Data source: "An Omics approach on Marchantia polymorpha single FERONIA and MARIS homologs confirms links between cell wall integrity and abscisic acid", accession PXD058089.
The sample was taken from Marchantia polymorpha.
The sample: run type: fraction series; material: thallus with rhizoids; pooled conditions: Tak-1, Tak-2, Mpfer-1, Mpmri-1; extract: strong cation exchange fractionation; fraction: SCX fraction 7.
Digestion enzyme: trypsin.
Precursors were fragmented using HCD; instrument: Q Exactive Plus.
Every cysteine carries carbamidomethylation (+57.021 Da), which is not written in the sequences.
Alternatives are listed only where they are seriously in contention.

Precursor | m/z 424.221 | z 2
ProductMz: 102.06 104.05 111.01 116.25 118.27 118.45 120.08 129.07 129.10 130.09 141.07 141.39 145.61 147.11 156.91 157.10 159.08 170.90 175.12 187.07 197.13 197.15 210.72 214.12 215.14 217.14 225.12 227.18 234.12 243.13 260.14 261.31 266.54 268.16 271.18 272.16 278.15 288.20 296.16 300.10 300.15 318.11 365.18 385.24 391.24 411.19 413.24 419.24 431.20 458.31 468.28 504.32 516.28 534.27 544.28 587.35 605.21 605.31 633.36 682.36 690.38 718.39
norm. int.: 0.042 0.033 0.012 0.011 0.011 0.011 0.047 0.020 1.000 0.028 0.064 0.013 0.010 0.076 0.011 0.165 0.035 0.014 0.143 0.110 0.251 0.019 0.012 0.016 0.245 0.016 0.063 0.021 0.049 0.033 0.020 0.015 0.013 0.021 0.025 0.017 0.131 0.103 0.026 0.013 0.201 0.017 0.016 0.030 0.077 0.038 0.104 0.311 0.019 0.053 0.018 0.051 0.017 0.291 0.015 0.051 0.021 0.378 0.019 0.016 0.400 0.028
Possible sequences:
1) ELADMLR 80%
2) ELADMIR 20%
These differ only by I and L, which have the same mass.
Peak labels for the first candidate: 175.12 y1, 288.20 y2, 419.24 y3, 534.27 y4, 605.31 y5, 718.39 y6, 243.13 b2, 271.18 y2-NH3, 225.12 b2-H2O, 296.16 b3-H2O, 411.19 b4-H2O, 102.06 a1, 215.14 a2, 300.15 internal LAD, 318.11 internal ADM, 431.20 internal LADM, 104.05 M immonium
Looks chimeric with: GVGELLMK (2+, m/z 423.74): 147.11 y1, 157.10 b2, 214.12 b3, 278.15 y2, 391.24 y3, 504.32 y4, 633.36 y5, 690.38 y6